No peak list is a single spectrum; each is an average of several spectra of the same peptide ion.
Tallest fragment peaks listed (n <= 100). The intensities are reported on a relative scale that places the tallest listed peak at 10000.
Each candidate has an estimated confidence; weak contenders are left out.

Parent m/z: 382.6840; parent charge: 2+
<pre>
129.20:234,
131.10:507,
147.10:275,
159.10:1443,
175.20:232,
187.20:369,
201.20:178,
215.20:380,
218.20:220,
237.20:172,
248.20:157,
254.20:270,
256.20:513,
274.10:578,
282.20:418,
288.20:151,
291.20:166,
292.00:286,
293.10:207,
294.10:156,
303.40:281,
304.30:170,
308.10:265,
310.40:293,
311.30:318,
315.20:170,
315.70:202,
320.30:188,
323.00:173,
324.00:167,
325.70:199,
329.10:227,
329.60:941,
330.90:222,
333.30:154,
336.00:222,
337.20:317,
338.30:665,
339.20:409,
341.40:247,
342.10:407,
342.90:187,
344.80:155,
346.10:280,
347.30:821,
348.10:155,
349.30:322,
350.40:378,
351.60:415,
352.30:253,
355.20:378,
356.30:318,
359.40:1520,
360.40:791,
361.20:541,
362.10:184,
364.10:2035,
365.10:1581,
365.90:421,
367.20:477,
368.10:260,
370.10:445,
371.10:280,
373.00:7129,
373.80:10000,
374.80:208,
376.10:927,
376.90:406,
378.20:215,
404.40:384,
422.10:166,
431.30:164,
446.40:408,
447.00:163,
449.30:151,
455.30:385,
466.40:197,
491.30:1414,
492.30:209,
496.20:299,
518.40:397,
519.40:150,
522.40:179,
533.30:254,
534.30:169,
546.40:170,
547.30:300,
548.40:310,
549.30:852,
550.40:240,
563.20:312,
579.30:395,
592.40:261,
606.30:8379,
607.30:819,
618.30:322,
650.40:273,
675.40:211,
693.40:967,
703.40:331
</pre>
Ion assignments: 131.10 is a2, 147.10 is y1, 159.10 is b2, 218.20 is y2, 256.20 is b3-H2O, 274.10 is b3, 347.30 is y6++, 373.80 is parent-H2O++, 378.20 is y3, 491.30 is y4, 492.30 is y4 isotope, 547.30 is b5, 606.30 is y5, 607.30 is y5 isotope, 618.30 is b6, 693.40 is y6
Peptide candidates:
* ASDLC(cam)AK: confident, 99%
PTMs: carbamidomethylation on C5; Elemental formula: C30H53N9O12S; Bond coverage: 6 of 6; From protein: Cytochrome b-c1 complex subunit 2, mitochondrial (qcr2, P78761); Position in protein: 211-217; Taxon: Schizosaccharomyces pombe; Order not fixed by the main ion series: none

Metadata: This sample is of Schizosaccharomyces pombe origin. The spectra were recorded with CID fragmentation. MS2 resolution: low (0.5 m/z tolerance).